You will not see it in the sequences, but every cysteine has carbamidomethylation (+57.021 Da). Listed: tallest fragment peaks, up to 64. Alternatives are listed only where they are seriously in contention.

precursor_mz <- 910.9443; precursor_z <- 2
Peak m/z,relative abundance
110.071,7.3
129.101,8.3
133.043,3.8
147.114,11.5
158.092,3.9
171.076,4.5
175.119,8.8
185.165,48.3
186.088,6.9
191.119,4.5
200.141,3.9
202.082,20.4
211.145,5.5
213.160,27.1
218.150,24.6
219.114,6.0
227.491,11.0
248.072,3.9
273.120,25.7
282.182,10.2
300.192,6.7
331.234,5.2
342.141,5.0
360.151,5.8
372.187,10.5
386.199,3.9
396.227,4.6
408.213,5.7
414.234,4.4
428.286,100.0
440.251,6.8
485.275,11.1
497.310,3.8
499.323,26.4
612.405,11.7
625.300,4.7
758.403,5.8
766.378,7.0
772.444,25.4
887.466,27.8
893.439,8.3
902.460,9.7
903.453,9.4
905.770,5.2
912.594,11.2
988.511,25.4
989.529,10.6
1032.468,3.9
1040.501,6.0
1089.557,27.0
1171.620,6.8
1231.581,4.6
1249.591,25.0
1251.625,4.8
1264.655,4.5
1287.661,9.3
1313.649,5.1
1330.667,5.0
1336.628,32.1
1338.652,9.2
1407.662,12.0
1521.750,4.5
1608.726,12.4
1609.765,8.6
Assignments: 110.071 [immonium H], 129.101 [y1-H2O], 147.114 [y1], 191.119 [a2], 219.114 [b2], 408.213 [y4], 766.378 [y8], 903.453 [y9], 1040.501 [y10]
Candidates, best first: {"FAASGSFLHHMAGVSSSK": "90%"}
Molecular formula: C80H121N23O24S
Precursor mass error: +3.6 ppm
Matched intensity: 8%
Bond coverage: 6 of 17
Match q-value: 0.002
Protein match: Polymerase delta-interacting protein 3 (POLDIP3, A7YW33)
Residues: 201-218
Organism: Bos taurus
Measured neutral mass: 1819.874 Da

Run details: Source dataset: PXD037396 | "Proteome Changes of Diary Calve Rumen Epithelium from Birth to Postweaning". The sample material stems from Bos taurus. The sample: strain: Holstein; material: rumen epithelium. Digested with trypsin. Recorded with HCD fragmentation (instrument: Q Exactive HF).